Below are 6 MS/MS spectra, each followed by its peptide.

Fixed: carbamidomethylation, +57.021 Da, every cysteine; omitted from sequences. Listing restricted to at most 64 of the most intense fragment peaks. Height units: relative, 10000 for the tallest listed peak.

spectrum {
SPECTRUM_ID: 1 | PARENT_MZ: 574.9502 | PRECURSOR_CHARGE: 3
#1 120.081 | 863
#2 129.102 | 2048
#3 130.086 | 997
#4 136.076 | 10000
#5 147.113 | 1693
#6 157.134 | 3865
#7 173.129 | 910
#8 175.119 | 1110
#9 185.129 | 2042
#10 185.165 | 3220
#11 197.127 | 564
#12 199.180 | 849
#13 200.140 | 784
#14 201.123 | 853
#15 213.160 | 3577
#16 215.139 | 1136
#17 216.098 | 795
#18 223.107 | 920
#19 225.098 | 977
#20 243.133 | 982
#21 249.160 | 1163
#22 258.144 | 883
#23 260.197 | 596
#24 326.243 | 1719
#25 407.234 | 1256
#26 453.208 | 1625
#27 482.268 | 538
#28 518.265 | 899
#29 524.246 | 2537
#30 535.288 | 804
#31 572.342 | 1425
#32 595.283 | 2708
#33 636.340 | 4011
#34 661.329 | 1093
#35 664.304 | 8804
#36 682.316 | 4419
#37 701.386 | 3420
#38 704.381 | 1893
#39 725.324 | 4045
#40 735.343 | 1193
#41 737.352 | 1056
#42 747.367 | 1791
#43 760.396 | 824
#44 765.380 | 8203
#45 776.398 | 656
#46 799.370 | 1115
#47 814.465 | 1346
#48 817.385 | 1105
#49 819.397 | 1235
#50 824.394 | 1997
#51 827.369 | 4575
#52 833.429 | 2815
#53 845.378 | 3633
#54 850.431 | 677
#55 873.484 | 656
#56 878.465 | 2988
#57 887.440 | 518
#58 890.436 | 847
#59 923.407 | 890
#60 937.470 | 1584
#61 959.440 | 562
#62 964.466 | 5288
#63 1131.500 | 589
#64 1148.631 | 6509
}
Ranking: {"HSEVAASYIETQM(ox)IK": "99%"}
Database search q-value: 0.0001; Observed mass: 1721.829 Da
Annotation: 147.113 is y1, 260.197 is y2, 407.234 is y3, 535.288 is y4, 636.340 is y5, 765.380 is y6, 878.465 is y7, 225.098 is b2, 453.208 is b4, 524.246 is b5, 595.283 is b6, 682.316 is b7, 845.378 is b8, 129.102 is y1-H2O, 130.086 is y1-NH3, 518.265 is y4-NH3, 572.342 is y5-CH4SO, 701.386 is y6-CH4SO, 747.367 is y6-H2O, 814.465 is y7-CH4SO, 664.304 is b7-H2O, 827.369 is b8-H2O, 817.385 is a8, 215.139 is int(IE-CO), 243.133 is int(IE), 136.076 is imm(Y)

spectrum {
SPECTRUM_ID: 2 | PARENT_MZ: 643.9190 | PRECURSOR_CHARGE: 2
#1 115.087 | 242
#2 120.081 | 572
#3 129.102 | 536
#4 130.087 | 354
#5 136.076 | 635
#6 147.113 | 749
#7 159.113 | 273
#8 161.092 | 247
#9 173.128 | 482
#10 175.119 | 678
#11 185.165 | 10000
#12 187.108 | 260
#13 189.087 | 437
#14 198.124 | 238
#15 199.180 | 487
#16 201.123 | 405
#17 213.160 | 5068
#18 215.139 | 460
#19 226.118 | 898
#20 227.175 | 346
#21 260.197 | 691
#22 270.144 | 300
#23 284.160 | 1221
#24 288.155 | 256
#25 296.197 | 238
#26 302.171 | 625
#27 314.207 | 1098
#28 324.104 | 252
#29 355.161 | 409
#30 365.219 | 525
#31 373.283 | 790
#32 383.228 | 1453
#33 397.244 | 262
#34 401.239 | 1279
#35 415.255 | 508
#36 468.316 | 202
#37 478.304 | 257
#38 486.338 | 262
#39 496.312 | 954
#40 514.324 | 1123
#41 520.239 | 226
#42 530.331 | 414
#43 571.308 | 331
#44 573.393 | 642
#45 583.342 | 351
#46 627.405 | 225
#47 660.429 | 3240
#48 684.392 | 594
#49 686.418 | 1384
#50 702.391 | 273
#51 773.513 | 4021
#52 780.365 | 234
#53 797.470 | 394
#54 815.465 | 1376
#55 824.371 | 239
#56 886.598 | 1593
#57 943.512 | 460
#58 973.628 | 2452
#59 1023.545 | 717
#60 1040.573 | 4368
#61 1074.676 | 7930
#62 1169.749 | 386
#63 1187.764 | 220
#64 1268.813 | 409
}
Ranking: {"VITSLISSILLK": "99%"}
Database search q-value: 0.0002; Observed mass: 1285.823 Da
Annotation: 147.113 is y1, 260.197 is y2, 373.283 is y3, 573.393 is y5, 660.429 is y6, 773.513 is y7, 886.598 is y8, 973.628 is y9, 1074.676 is y10, 1187.764 is y11, 213.160 is b2, 314.207 is b3, 401.239 is b4, 514.324 is b5, 627.405 is b6, 129.102 is y1-H2O, 130.087 is y1-NH3, 1169.749 is y11-H2O, 296.197 is b3-H2O, 383.228 is b4-H2O, 496.312 is b5-H2O, 185.165 is a2, 161.092 is int(TS-CO), 173.128 is int(SL-CO), 189.087 is int(TS), 199.180 is int(LI-CO), 201.123 is int(SL), 215.139 is int(IT), 227.175 is int(LI), 270.144 is int(ISS-H2O), 284.160 is int(ITS-H2O), 288.155 is int(ISS), 302.171 is int(ITS), 415.255 is int(ITSL)

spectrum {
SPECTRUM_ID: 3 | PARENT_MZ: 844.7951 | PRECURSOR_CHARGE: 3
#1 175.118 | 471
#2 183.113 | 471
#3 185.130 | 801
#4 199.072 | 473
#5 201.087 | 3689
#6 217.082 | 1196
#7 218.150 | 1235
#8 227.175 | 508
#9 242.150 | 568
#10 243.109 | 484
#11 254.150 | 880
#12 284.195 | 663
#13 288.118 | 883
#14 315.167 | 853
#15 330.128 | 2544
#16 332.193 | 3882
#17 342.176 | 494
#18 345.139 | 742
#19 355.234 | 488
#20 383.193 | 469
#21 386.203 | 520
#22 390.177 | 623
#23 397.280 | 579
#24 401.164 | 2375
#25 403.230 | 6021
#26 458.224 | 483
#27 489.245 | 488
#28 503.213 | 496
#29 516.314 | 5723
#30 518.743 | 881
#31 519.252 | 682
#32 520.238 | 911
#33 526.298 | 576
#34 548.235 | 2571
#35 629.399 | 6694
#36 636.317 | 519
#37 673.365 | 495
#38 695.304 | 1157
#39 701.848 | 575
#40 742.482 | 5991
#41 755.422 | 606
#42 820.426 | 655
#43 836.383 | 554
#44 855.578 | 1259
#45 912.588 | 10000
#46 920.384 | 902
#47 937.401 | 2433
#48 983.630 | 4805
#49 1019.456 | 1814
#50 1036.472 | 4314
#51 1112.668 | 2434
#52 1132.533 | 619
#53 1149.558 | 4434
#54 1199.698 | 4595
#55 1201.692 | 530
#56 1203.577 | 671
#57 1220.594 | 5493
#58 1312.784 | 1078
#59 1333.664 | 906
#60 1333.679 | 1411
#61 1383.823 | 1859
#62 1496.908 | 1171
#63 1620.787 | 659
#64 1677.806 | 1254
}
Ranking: {"AEEAFFNQVIALSEAGLLLLANAK": "99%"}
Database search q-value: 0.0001; Observed mass: 2531.363 Da
Annotation: 218.150 is y2, 332.193 is y3, 403.230 is y4, 516.314 is y5, 629.399 is y6, 742.482 is y7, 912.588 is y9, 983.630 is y10, 1112.668 is y11, 1199.698 is y12, 1312.784 is y13, 1383.823 is y14, 1496.908 is y15, 201.087 is b2, 330.128 is b3, 401.164 is b4, 548.235 is b5, 695.304 is b6, 937.401 is b8, 1036.472 is b9, 1149.558 is b10, 1220.594 is b11, 1333.679 is b12, 1620.787 is b15, 1677.806 is b16, 315.167 is y3-NH3, 386.203 is y4-NH3, 920.384 is b8-NH3, 1019.456 is b9-NH3, 1132.533 is b10-NH3, 1203.577 is b11-NH3, 520.238 is a5, 185.130 is int(IA), 199.072 is int(SE-H2O), 217.082 is int(SE), 227.175 is int(LL), 242.150 is int(AGL), 243.109 is int(NQ), 284.195 is int(VIA), 288.118 is int(SEA), 342.176 is int(NQV), 345.139 is int(SEAG), 355.234 is int(AGLL), 390.177 is int(FNQ), 397.280 is int(VIAL), 489.245 is int(FNQV)

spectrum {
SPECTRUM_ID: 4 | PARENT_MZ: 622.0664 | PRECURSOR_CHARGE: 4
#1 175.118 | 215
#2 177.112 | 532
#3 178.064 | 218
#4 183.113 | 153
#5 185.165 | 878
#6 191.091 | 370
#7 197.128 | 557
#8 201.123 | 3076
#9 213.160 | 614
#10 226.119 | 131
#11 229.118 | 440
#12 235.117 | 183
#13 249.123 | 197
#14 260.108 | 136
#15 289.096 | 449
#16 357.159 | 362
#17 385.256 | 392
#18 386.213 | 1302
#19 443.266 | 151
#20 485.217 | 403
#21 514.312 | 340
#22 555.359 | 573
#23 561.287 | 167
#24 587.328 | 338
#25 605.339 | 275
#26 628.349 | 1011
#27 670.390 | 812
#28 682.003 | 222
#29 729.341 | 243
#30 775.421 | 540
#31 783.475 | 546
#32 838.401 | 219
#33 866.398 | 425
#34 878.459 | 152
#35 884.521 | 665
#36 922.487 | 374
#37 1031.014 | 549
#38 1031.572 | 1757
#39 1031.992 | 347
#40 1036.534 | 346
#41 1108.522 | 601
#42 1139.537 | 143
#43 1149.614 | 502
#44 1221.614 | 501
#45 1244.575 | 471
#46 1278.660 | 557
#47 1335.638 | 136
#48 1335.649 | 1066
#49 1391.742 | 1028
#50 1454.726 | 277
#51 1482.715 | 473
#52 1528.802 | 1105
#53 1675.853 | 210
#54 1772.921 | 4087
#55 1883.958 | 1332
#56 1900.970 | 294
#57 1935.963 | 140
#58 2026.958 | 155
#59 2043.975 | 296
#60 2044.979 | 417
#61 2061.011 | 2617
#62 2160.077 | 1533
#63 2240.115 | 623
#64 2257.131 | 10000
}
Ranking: {"DIPVCQPFHLELNFFNKPNR": "99%"}
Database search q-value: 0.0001; Observed mass: 2484.236 Da
Annotation: 175.118 is y1, 386.213 is y3, 514.312 is y4, 628.349 is y5, 775.421 is y6, 922.487 is y7, 1036.534 is y8, 1149.614 is y9, 1278.660 is y10, 1391.742 is y11, 1528.802 is y12, 1675.853 is y13, 1772.921 is y14, 1900.970 is y15, 2061.011 is y16, 1031.014 is y16++, 2160.077 is y17, 2257.131 is y18, 229.118 is b2, 878.459 is y14-NH3++, 1883.958 is y15-NH3, 2043.975 is y16-NH3, 2240.115 is y18-NH3, 201.123 is a2, 197.128 is int(PV), 226.119 is int(QP), 260.108 is int(VC), 289.096 is int(CQ), 357.159 is int(PVC), 485.217 is int(PVCQ), 729.341 is int(PVCQPF), 2044.979 is y16-NH3 iso1

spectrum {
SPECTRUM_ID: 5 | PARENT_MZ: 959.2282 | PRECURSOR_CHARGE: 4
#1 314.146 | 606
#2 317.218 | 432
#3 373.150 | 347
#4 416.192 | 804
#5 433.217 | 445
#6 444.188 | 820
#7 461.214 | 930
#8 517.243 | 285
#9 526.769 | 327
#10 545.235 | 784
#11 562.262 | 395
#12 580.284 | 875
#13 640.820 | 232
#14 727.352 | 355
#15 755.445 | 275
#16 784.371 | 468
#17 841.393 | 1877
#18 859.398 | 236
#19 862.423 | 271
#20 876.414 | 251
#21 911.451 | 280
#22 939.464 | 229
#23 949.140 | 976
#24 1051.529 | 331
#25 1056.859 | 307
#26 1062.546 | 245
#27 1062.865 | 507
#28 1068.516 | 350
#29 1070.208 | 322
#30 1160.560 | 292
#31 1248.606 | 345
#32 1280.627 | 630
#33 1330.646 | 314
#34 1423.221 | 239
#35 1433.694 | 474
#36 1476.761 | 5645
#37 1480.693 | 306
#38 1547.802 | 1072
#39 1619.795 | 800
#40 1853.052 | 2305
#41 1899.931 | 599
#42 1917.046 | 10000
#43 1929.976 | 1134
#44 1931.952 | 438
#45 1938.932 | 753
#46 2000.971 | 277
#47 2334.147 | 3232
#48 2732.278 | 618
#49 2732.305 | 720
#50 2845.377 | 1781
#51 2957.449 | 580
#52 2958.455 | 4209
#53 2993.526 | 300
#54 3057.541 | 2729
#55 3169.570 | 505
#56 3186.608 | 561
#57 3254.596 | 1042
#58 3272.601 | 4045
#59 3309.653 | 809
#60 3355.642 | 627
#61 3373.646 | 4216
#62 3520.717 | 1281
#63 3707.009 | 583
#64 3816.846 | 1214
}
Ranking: {"GAANFTSQVIIM(ox)NHPGQIGNGYAPVLDCHTSHIAVK": "90%"}
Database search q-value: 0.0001; Observed mass: 3832.884 Da
Annotation: 317.218 is y3, 755.445 is y7, 526.769 is y9++, 1280.627 is y11, 640.820 is y11++, 1476.761 is y13, 1547.802 is y14, 1938.932 is y18, 2334.147 is y22, 862.423 is y24+++, 2732.305 is y25, 911.451 is y25+++, 2845.377 is y26, 1423.221 is y26++, 949.140 is y26+++, 2958.455 is y27, 3057.541 is y28, 1062.546 is y29+++, 3272.601 is y30, 3373.646 is y31, 3520.717 is y32, 314.146 is b4, 461.214 is b5, 562.262 is b6, 876.414 is b9, 2993.526 is y28-CH4SO, 3254.596 is y30-H2O, 3355.642 is y31-H2O, 444.188 is b5-NH3, 545.235 is b6-NH3, 859.398 is b9-NH3, 939.464 is b18-H2O++, 433.217 is a5

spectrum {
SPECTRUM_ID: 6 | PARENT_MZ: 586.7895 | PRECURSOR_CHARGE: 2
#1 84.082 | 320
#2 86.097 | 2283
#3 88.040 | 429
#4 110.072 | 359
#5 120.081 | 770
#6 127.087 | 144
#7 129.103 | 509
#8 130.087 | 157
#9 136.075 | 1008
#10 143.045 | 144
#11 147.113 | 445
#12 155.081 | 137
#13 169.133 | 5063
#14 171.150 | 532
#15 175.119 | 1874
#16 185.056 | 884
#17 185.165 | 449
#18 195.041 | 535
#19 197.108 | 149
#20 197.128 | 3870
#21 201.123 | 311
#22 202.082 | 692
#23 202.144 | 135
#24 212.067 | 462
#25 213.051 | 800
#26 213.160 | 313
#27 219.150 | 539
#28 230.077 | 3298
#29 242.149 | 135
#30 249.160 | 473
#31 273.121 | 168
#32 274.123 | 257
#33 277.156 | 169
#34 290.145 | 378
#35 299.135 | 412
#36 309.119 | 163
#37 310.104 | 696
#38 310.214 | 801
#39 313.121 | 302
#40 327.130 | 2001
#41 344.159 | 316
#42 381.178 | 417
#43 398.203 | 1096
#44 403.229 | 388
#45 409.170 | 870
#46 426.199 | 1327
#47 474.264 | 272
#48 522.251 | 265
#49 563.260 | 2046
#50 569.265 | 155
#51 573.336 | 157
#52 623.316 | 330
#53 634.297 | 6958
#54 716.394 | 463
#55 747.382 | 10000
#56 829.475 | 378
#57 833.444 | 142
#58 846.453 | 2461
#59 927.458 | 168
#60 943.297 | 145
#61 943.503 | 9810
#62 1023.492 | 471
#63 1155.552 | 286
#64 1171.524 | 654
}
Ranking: {"DNPVIACLDR": "99%"}
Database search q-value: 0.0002; Observed mass: 1171.564 Da
Annotation: 175.119 is y1, 290.145 is y2, 403.229 is y3, 563.260 is y4, 634.297 is y5, 747.382 is y6, 846.453 is y7, 943.503 is y8, 230.077 is b2, 327.130 is b3, 426.199 is b4, 273.121 is y2-NH3, 212.067 is b2-H2O, 213.051 is b2-NH3, 309.119 is b3-H2O, 310.104 is b3-NH3, 409.170 is b4-NH3, 522.251 is b5-NH3, 88.040 is a1, 202.082 is a2, 299.135 is a3, 398.203 is a4, 169.133 is int(PV-CO), 185.165 is int(VI-CO), 197.128 is int(PV), 213.160 is int(VI), 274.123 is int(CL), 310.214 is int(PVI), 86.097 is imm(L/I)

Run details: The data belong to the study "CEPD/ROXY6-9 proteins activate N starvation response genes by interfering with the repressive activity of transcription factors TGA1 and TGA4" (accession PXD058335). Taxon: Arabidopsis thaliana. Roots labeled with 150 µM biotin for 1 h; streptavidin bead enrichment of biotinylated proteins, SDS-PAGE in-gel trypsin digest, C18 StageTip cleanup; nanoLC-MS/MS on Q Exactive HF, DDA top10 HCD. Peptides were generated by digestion with trypsin. Analysis was carried out on Q Exactive HF. The peak lists were processed by MaxQuant, which moves fragments of known charge to their 1+ m/z.